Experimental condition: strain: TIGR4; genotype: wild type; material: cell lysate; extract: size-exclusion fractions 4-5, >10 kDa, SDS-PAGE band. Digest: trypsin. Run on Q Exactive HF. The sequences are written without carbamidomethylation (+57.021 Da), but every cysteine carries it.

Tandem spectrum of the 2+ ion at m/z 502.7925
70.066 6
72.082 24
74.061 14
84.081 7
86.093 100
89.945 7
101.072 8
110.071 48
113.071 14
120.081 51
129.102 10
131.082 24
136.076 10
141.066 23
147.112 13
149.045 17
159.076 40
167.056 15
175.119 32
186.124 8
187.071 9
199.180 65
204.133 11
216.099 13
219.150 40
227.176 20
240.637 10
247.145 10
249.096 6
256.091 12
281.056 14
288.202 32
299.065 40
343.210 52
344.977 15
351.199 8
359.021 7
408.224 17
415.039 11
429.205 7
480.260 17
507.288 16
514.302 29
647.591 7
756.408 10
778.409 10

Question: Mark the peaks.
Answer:
imm V	72.082
imm K-NH3	84.081
imm F	120.081
y1-H2O+	129.102
y1+	147.112
y2-H2O+	186.124
a2+	199.180
y2+	204.133
b2+	227.176
y3+	351.199
y4+	408.224
y5+	507.288
y8+	778.409

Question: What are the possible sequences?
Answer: LLVGDVGFGK (very strong)

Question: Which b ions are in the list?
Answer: b2.